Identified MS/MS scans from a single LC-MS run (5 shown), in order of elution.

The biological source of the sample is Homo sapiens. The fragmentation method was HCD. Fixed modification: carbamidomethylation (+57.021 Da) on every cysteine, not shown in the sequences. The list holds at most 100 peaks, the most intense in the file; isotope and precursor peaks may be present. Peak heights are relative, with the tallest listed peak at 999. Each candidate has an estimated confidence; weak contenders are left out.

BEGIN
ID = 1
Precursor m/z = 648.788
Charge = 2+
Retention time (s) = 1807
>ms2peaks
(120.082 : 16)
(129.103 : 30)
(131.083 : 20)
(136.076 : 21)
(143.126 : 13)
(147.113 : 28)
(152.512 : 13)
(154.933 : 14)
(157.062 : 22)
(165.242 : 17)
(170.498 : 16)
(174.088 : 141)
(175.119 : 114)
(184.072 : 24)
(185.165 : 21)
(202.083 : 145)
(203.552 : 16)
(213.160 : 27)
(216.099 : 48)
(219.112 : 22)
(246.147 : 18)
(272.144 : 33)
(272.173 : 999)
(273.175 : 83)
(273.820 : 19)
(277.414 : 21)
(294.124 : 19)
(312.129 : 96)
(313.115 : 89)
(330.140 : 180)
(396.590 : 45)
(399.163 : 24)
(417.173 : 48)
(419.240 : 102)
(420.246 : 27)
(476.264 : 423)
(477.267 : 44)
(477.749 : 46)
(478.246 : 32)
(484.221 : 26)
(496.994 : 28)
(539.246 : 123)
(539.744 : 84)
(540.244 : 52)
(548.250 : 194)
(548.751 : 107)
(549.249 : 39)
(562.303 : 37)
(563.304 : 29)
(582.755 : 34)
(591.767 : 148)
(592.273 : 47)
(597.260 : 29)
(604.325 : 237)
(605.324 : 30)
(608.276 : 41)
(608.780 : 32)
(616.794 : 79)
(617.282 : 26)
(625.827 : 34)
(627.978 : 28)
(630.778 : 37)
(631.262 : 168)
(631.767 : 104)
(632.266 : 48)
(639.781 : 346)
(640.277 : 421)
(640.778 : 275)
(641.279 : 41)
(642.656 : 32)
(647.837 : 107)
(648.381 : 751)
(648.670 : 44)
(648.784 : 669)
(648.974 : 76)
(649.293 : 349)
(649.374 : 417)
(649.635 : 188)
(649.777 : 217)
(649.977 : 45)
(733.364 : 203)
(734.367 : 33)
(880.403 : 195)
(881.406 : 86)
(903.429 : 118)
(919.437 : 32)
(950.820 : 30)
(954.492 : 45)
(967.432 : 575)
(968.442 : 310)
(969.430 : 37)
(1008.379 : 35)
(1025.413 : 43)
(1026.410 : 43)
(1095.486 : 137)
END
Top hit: NSQSM(ox)EQGFPR
Probability correct: 99%
Other possibilities: -
Matched intensity: 67%; From protein: Stromelysin-2 (MMP10, P09238); Protein's organism: Homo sapiens; Measured neutral mass: 1295.561 Da; Order not fixed by the main ion series: none
What each peak is: 272.173: y2, 648.784: precursor++, 967.432: y8, 476.264: y4, 640.277: precursor-NH3++, 639.781: precursor-H2O++, 968.442: y8 isotope, 640.778: precursor-NH3++ isotope, 604.325: y5, 733.364: y6, 880.403: y7, 548.250: y9++, 330.140: b3, 591.767: y10++, 202.083: b2, 174.088: a2, 1095.486: y9, 539.246: y9-H2O++, 903.429: y8-CH4SO, 175.119: y1, 548.751: y9++ isotope, 419.240: y3, 312.129: b3-H2O, 313.115: b3-NH3, 881.406: y7 isotope, 539.744: y9-H2O++ isotope, 273.175: y2 isotope, 540.244: y9-H2O++ 2nd isotope, 216.099: internal SQ, 417.173: b4, 592.273: y10++ isotope, 477.267: y4 isotope, 1026.410: b9 isotope, 1025.413: b9, 641.279: precursor-NH3++ 2nd isotope, 549.249: y9++ 2nd isotope, 1008.379: b9-NH3, 582.755: y10-H2O++, 734.367: y6 isotope, 605.324: y5 isotope, 420.246: y3 isotope, 484.221: y8++, 399.163: b4-H2O, 184.072: b2-H2O, 120.082: immonium F

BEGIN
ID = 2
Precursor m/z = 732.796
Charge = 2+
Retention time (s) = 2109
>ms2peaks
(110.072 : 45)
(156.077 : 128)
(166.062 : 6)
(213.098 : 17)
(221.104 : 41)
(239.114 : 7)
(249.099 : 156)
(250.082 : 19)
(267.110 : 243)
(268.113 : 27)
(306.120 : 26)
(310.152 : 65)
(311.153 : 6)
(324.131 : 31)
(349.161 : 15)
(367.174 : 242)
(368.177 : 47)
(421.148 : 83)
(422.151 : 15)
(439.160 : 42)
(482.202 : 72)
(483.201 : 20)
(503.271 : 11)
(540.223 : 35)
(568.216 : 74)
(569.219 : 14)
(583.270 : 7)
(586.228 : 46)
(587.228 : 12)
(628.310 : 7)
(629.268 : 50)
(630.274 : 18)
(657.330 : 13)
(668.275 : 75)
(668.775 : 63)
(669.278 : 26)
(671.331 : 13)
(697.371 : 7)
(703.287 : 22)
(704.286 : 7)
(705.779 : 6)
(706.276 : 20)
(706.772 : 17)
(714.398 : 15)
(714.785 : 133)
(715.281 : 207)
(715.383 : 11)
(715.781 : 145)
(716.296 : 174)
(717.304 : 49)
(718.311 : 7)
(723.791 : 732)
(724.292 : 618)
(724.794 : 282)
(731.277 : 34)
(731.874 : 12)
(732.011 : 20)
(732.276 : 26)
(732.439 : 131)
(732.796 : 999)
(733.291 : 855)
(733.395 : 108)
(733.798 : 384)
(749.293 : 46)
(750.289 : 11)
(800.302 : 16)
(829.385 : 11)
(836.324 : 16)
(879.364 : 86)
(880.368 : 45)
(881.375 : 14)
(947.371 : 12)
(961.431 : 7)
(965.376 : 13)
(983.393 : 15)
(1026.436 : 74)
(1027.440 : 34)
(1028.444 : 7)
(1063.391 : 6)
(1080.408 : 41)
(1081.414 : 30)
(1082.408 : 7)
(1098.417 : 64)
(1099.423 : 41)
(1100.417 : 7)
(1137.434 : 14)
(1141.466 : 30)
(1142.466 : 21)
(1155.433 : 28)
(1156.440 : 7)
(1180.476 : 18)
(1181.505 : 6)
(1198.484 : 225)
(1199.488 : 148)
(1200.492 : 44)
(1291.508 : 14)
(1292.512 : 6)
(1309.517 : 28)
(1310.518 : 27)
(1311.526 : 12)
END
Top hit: EHGDFYSFDGPGH
Probability correct: 99%
Other possibilities: -
Matched intensity: 86%; From protein: Stromelysin-2 (MMP10, P09238); Protein's organism: Homo sapiens; Measured neutral mass: 1463.577 Da; Order not fixed by the main ion series: none
What each peak is: 732.796: precursor++, 733.291: precursor++ isotope, 723.791: precursor-H2O++, 724.292: precursor-H2O++ isotope, 733.798: precursor++ 2nd isotope, 724.794: precursor-H2O++ 2nd isotope, 267.110: b2, 367.174: y4, 1198.484: y11, 716.296: y7, 249.099: b2-H2O, 1199.488: y11 isotope, 156.077: y1, 879.364: y8, 421.148: b4-H2O, 668.275: y12++, 568.216: b5-H2O, 1026.436: y9, 482.202: y5, 310.152: y3, 1098.417: b9, 668.775: y12++ isotope, 629.268: y6, 717.304: y7 isotope, 368.177: y4 isotope, 586.228: b5, 749.293: b6, 880.368: y8 isotope, 110.072: immonium H, 1200.492: y11 2nd isotope, 439.160: b4, 1080.408: b9-H2O, 1099.423: b9 isotope, 1027.440: y9 isotope, 324.131: b3, 1081.414: b9-H2O isotope, 1141.466: y10, 1309.517: b12, 1155.433: b10, 268.113: b2 isotope, 1310.518: b12 isotope, 306.120: b3-H2O, 669.278: y12++ 2nd isotope, 1142.466: y10 isotope, 483.201: y5 isotope, 630.274: y6 isotope, 1180.476: y11-H2O, 213.098: y2, 836.324: b7, 349.161: y4-H2O, 422.151: b4-H2O isotope, 983.393: b8, 1137.434: b10-H2O, 881.375: y8 2nd isotope, 569.219: b5-H2O isotope, 1291.508: b12-H2O, 965.376: b8-H2O, 1311.526: b12 2nd isotope, 587.228: b5 isotope, 1028.444: y9 2nd isotope, 239.114: a2, 1100.417: b9 2nd isotope, 1156.440: b10 isotope, 718.311: y7 2nd isotope, 1082.408: b9-H2O 2nd isotope, 1292.512: b12-H2O isotope, 311.153: y3 isotope

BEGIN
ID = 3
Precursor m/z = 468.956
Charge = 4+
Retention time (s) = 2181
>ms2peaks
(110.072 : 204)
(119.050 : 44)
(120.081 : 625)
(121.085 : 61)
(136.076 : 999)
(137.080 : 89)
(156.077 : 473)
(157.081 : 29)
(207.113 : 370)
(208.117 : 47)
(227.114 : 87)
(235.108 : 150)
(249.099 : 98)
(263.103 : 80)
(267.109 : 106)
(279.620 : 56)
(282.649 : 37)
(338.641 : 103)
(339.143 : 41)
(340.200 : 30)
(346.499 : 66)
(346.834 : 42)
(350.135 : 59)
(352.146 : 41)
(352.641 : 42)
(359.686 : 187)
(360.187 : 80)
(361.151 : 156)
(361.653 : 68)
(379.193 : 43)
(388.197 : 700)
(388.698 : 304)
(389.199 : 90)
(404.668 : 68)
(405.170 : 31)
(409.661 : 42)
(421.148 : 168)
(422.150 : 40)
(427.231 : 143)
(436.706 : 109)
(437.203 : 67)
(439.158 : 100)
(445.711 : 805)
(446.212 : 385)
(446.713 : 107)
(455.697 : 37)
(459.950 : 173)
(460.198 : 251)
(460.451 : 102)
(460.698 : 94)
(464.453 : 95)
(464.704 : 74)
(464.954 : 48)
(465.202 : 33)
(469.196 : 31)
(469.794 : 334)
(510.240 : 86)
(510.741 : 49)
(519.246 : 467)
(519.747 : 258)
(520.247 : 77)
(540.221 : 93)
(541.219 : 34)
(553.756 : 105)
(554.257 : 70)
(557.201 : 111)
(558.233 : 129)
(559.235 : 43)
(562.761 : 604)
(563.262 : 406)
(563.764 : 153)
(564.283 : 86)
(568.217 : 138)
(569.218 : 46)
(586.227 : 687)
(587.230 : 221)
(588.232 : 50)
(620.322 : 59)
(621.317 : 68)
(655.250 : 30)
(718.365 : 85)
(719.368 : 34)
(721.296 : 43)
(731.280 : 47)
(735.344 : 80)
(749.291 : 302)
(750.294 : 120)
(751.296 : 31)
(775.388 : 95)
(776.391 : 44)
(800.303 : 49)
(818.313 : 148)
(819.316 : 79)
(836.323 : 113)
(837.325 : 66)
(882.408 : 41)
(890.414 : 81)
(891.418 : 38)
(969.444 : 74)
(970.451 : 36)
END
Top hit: EHGDFYSFDGPGHSLAH
Probability correct: 99%
Other possibilities: -
Matched intensity: 84%; From protein: Stromelysin-2 (MMP10, P09238); Protein's organism: Homo sapiens; Measured neutral mass: 1871.795 Da; Order not fixed by the main ion series: E1-H2, G3-D4
What each peak is: 136.076: immonium Y, 445.711: y9++, 388.197: y8++, 586.227: b5, 120.081: immonium F, 562.761: y11++, 156.077: y1, 519.246: y10++, 563.262: y11++ isotope, 446.212: y9++ isotope, 207.113: internal SF-CO, 388.698: y8++ isotope, 749.291: b6, 519.747: y10++ isotope, 587.230: b5 isotope, 110.072: immonium H, 359.686: y7++, 421.148: b4-H2O, 563.764: y11++ 2nd isotope, 235.108: internal SF, 818.313: b7-H2O, 427.231: y4, 568.217: b5-H2O, 558.233: a5, 750.294: b6 isotope, 836.323: b7, 436.706: y9-H2O++, 446.713: y9++ 2nd isotope, 267.109: b2, 553.756: y11-H2O++, 439.158: b4, 249.099: b2-H2O, 464.453: precursor-H2O++++, 775.388: y8, 389.199: y8++ 2nd isotope, 137.080: immonium Y isotope, 227.114: y2, 510.240: y10-H2O++, 718.365: y7, 890.414: y9, 360.187: y7++ isotope, 263.103: internal DF, 819.316: b7-H2O isotope, 520.247: y10++ 2nd isotope, 464.704: precursor-NH3++++, 554.257: y11-H2O++ isotope, 621.317: y6, 437.203: y9-H2O++ isotope, 837.325: b7 isotope, 346.499: y10+++, 121.085: immonium F isotope, 350.135: internal SFD, 588.232: b5 2nd isotope, 510.741: y10-H2O++ isotope, 464.954: precursor-NH3++++ isotope, 731.280: b6-H2O, 208.117: internal SF-CO isotope, 569.218: b5-H2O isotope, 776.391: y8 isotope, 379.193: y8-H2O++, 721.296: a6, 559.235: a5 isotope, 346.834: y10+++ isotope, 409.661: b7-H2O++, 422.150: b4-H2O isotope, 891.418: y9 isotope, 282.649: y5++, 719.368: y7 isotope, 465.202: precursor-NH3++++ 2nd isotope, 751.296: b6 2nd isotope, 340.200: y3, 157.081: y1 isotope

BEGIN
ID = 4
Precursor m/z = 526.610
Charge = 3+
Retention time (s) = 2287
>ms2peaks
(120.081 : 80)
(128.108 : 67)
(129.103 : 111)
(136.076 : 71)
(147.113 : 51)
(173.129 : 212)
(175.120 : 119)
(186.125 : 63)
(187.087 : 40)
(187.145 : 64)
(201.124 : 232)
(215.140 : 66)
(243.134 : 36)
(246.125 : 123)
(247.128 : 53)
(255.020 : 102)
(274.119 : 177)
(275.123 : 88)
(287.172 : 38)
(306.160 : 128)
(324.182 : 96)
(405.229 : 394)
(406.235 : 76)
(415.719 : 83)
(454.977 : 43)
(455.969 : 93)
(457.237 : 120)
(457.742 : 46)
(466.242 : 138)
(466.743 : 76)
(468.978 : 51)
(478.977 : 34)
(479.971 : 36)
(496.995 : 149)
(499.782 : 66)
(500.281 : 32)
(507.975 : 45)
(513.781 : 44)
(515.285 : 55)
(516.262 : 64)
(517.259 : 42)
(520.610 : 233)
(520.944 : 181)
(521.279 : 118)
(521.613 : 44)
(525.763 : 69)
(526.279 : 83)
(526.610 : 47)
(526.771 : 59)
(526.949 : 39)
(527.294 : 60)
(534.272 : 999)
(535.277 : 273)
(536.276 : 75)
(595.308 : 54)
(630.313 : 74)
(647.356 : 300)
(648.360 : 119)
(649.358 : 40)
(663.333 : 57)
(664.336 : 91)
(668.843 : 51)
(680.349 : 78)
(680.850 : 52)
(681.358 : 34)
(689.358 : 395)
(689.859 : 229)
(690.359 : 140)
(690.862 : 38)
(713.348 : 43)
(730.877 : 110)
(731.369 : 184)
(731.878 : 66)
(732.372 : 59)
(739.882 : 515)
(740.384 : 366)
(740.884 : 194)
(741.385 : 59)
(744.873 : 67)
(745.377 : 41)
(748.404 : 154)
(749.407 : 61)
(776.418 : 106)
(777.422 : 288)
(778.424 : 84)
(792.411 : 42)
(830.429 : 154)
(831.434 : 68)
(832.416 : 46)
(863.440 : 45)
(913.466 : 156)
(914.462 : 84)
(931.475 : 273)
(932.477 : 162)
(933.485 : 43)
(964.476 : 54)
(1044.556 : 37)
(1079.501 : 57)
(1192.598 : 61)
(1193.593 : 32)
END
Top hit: VTGKLDTDTLEVMR
Probability correct: 90%
Other possibilities: -
Matched intensity: 72%; From protein: Stromelysin-2 (MMP10, P09238); Protein's organism: Homo sapiens; Measured neutral mass: 1576.808 Da; Order not fixed by the main ion series: G3-K4
What each peak is: 534.272: y4, 739.882: y13++, 689.358: y12++, 405.229: y3, 740.384: y13++ isotope, 647.356: y5, 535.277: y4 isotope, 931.475: b9, 520.610: precursor-H2O+++, 201.124: b2, 689.859: y12++ isotope, 173.129: a2, 740.884: y13++ 2nd isotope, 520.944: precursor-H2O+++ isotope, 932.477: b9 isotope, 913.466: b9-H2O, 830.429: b8, 748.404: y6, 690.359: y12++ 2nd isotope, 466.242: b9++, 306.160: y2, 457.237: b9-H2O++, 175.120: y1, 648.360: y5 isotope, 521.279: precursor-H2O+++ 2nd isotope, 730.877: y13-H2O++, 324.182: y5++, 914.462: b9-H2O isotope, 415.719: b8++, 680.349: y12-H2O++, 466.743: b9++ isotope, 406.235: y3 isotope, 536.276: y4 2nd isotope, 831.434: b8 isotope, 215.140: internal TL, 516.262: y4-H2O, 187.145: internal TL-CO, 186.125: internal GK, 749.407: y6 isotope, 1192.598: y10, 741.385: y13++ 3rd isotope, 1079.501: y9, 964.476: y8, 680.850: y12-H2O++ isotope, 526.610: precursor+++, 457.742: b9-H2O++ isotope, 863.440: y7, 521.613: precursor-H2O+++ 3rd isotope, 513.781: b10-H2O++, 933.485: b9 2nd isotope, 649.358: y5 2nd isotope, 526.949: precursor+++ isotope, 690.862: y12++ 3rd isotope, 287.172: internal TGK, 1044.556: b10, 243.134: internal LE, 681.358: y12-H2O++ 2nd isotope, 1193.593: y10 isotope

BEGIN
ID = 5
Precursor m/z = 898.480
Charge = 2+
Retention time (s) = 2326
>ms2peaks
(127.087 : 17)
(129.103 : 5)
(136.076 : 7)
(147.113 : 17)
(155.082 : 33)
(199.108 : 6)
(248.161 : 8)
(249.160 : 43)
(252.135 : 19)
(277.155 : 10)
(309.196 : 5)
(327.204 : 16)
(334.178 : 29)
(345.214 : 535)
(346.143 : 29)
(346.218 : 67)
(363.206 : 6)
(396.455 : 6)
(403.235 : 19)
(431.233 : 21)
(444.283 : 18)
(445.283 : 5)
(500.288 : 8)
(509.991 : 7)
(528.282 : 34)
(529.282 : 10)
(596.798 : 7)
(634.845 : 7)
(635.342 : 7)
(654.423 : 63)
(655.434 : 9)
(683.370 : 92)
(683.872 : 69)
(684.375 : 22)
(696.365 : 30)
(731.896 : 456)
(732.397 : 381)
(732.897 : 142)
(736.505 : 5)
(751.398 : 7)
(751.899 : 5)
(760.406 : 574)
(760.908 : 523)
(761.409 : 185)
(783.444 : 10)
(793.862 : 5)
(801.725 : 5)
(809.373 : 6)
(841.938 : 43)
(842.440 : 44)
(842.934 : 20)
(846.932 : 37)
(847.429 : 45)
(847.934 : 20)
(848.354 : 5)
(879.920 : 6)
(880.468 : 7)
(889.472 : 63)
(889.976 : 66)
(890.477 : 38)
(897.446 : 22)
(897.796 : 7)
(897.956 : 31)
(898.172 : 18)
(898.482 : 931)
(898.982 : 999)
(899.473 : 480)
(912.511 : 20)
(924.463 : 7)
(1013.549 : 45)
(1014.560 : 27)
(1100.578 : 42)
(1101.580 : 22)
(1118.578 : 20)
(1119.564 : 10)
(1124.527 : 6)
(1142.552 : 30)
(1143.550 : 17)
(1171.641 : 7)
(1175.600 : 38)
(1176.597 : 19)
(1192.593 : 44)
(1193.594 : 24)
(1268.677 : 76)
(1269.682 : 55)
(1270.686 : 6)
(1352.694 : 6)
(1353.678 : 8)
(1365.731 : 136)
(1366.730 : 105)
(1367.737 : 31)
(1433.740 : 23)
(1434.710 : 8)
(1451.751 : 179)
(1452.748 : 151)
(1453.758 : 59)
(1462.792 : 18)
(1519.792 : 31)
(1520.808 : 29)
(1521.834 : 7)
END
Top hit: LYGPPPASTEEPLVPTK
Probability correct: 99%
Other possibilities: -
Matched intensity: 87%; From protein: Stromelysin-2 (MMP10, P09238); Protein's organism: Homo sapiens; Measured neutral mass: 1794.945 Da; Order not fixed by the main ion series: P12-L13
What each peak is: 898.982: precursor++ isotope, 898.482: precursor++, 760.406: y15++, 345.214: y3, 760.908: y15++ isotope, 731.896: y14++, 732.397: y14++ isotope, 761.409: y15++ 2nd isotope, 1451.751: b14, 1452.748: b14 isotope, 732.897: y14++ 2nd isotope, 1365.731: y13, 1366.730: y13 isotope, 683.370: y13++, 1268.677: y12, 683.872: y13++ isotope, 346.218: y3 isotope, 889.976: precursor-H2O++ isotope, 654.423: y6, 889.472: precursor-H2O++, 1453.758: b14 2nd isotope, 1269.682: y12 isotope, 1013.549: y9, 842.440: y16++ isotope, 249.160: a2, 841.938: y16++, 1100.578: y10, 890.477: precursor-H2O++ 2nd isotope, 528.282: b5, 155.082: internal GP, 1367.737: y13 2nd isotope, 1519.792: y15, 696.365: b7, 1142.552: b11, 1520.808: y15 isotope, 334.178: b3, 1014.560: y9 isotope, 1433.740: b14-H2O, 1101.580: y10 isotope, 684.375: y13++ 2nd isotope, 431.233: b4, 912.511: y8, 403.235: a4, 252.135: internal GPP, 444.283: y4, 1462.792: y14, 127.087: internal GP-CO, 1143.550: b11 isotope, 147.113: y1, 327.204: y3-H2O, 529.282: b5 isotope, 277.155: b2, 500.288: a5, 248.161: y2, 751.398: y15-H2O++, 1171.641: y11, 634.845: y12++, 136.076: immonium Y, 635.342: y12++ isotope, 1352.694: b13, 1124.527: b11-H2O, 1270.686: y12 2nd isotope, 199.108: internal PT, 363.206: internal PPPA, 751.899: y15-H2O++ isotope, 445.283: y4 isotope, 129.103: y1-H2O